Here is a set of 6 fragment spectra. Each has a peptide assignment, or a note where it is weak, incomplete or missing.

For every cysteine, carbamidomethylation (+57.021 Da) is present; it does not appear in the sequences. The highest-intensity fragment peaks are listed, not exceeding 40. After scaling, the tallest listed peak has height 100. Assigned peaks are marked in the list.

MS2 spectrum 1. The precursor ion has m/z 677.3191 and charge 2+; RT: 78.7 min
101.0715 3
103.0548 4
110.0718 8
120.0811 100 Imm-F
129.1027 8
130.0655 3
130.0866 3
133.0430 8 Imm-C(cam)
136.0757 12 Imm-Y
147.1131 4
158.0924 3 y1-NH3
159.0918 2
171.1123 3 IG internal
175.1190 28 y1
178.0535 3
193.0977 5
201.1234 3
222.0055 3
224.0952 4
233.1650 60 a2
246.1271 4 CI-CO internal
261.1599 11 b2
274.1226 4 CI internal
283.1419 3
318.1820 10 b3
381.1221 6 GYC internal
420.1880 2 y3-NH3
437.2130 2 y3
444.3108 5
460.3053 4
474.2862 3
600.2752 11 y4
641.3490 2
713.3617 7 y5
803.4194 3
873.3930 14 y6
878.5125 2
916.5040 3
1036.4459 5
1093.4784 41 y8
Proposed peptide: FIGYCIYFDR (99%)
Matched intensity: 80%
Protein match: Mitochondrial import receptor subunit TOM20 homolog (TOMM20, Q15388)
Residues whose order the peaks leave open: F1-I2, F8-D9

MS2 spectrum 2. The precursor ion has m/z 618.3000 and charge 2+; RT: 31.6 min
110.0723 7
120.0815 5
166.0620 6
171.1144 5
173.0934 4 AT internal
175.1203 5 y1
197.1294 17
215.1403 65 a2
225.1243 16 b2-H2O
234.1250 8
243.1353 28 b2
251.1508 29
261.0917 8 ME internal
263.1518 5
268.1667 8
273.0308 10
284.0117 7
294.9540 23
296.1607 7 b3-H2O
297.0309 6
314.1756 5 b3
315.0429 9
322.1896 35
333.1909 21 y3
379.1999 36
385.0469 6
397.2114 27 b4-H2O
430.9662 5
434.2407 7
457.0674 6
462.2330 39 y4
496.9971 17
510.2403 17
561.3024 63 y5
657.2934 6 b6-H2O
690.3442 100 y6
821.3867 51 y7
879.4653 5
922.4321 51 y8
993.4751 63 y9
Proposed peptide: ELATMEVESAR (90%)
Matched intensity: 67%
Protein match: Sorting nexin-15 (SNX15, Q9NRS6)
Residues whose order the peaks leave open: E1-L2, S9-A10

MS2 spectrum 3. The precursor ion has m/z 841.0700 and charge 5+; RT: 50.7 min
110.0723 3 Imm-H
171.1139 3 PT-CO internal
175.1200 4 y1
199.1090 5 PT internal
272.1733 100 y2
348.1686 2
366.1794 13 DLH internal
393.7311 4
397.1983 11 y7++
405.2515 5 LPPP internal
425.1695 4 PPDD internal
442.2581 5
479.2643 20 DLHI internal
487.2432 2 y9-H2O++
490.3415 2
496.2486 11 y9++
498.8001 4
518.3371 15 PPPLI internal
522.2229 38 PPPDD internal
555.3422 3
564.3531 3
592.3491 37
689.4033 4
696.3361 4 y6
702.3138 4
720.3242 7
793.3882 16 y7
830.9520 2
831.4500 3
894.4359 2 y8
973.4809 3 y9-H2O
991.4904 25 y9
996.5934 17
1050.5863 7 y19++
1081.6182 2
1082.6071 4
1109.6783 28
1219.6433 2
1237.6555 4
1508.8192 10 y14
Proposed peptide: LKEFFRGGEVTRPLEVSRDLHILPPPLIPTPPPDDPR (60%)

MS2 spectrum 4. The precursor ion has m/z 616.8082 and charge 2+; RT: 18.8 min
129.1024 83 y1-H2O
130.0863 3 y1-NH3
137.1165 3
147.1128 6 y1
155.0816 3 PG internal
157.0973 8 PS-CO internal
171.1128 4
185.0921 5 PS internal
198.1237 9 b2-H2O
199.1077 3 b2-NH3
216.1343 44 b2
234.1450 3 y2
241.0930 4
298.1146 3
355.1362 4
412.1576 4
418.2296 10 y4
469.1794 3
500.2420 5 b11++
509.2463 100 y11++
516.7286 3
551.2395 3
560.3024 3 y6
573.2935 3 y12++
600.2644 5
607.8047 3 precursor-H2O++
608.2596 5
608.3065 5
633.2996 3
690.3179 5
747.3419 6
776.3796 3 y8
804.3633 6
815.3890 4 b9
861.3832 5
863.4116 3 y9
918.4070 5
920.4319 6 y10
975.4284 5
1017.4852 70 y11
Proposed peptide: SKPGSSEAAPSSK (99%)
Matched intensity: 82%
Protein match: Brain acid soluble protein 1 (BASP1, P80723)
Residues whose order the peaks leave open: S6-E7, P10-S11

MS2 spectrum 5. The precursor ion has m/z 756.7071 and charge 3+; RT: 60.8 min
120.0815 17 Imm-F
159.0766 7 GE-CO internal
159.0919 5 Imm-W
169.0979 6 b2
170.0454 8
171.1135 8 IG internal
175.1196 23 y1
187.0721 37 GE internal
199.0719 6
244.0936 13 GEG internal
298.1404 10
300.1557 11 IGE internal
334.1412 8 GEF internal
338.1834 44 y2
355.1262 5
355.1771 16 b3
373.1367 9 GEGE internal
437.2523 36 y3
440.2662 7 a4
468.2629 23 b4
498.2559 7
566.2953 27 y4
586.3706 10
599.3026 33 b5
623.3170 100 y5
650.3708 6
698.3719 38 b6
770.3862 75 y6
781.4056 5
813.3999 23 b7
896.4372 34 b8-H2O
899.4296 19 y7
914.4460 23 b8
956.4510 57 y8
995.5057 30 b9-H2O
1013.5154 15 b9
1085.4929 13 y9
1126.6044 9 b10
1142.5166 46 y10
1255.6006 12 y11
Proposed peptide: PAWLMVDTVIGEGEFGEVYR (99%)
Matched intensity: 93%
Protein match: Ephrin type-A receptor 1 (EPHA1, P21709)
Residues whose order the peaks leave open: P1-A2

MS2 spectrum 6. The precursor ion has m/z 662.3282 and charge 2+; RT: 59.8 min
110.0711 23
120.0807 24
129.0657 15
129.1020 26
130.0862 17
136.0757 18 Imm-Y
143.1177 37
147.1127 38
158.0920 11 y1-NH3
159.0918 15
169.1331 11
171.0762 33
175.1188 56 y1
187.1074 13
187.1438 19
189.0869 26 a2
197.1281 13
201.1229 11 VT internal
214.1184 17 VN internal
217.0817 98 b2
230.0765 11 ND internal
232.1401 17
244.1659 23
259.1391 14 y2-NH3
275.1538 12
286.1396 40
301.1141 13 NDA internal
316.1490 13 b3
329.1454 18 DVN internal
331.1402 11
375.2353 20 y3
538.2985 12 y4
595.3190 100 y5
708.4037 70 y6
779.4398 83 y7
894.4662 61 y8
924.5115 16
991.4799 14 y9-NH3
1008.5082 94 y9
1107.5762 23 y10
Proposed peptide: TDVNDALGYVTR (99%)
Matched intensity: 66%
Protein match: Collagen alpha-1(VI) chain (COL6A1, P12109)
Residues whose order the peaks leave open: T1-D2, V10-T11

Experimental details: The sample is from Homo sapiens. Fragmentation used: HCD.